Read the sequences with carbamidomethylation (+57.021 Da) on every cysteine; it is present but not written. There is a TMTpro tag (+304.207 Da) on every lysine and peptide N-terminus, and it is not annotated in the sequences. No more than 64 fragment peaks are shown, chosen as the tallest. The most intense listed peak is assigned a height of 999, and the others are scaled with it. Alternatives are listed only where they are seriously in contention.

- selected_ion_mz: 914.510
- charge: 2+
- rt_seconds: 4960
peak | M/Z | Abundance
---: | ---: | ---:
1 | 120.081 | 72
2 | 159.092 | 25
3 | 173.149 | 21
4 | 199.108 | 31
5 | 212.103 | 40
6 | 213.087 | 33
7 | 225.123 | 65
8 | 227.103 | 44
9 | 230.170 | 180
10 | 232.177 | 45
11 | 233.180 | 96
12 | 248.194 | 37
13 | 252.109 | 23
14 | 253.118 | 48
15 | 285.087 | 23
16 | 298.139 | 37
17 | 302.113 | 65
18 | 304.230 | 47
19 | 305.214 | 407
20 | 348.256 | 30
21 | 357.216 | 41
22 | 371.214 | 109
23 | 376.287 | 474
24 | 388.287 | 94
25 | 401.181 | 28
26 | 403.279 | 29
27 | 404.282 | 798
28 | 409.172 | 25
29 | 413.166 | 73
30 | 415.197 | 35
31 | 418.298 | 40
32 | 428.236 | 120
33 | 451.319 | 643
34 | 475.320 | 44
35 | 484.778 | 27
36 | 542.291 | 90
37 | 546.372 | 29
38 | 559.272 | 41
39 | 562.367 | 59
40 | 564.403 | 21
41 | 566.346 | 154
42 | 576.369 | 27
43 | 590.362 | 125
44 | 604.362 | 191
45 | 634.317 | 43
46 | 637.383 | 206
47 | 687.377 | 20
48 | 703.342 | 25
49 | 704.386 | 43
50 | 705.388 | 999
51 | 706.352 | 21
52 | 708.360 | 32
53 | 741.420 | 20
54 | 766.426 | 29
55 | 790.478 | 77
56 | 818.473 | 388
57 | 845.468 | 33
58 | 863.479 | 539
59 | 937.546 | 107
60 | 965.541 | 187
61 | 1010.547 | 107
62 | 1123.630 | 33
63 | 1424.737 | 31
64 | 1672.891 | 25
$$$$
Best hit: VWDLFPEADK
Confidence in the match: secure, 99%
Runners-up: -
PTMs: only the fixed ones; Chemical formula: C74[13C]14H132N14[15N]4O23; Calculated mass: 1827.0064 Da; Backbone bonds with an ion: 9 of 9; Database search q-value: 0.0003
Assigned peaks: y1 (451.32) | y2 (566.35) | y3 (637.38) | y4 (766.43) | y5 (863.48) | y6 (1010.55) | y7 (1123.63) | y9 (1424.74) | b1 (404.28) | b2 (590.36) | b3 (705.39) | b4 (818.47) | b5 (965.54) | y5-H2O (845.47) | b3-H2O (687.38) | a1 (376.29) | a2 (562.37) | a4 (790.48) | a5 (937.55) | int(PE-CO) (199.11) | int(PE) (227.10) | int(PEA) (298.14) | int(WD) (302.11) | int(PEAD) (413.17) | int(WDL) (415.20) | Imm-F (120.08) | Imm-W (159.09) | intact tag (305.21)

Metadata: Derived from Rattus norvegicus. The peptides result from digestion with trypsin. MS2 spectra: HCD, acquired on Orbitrap Fusion.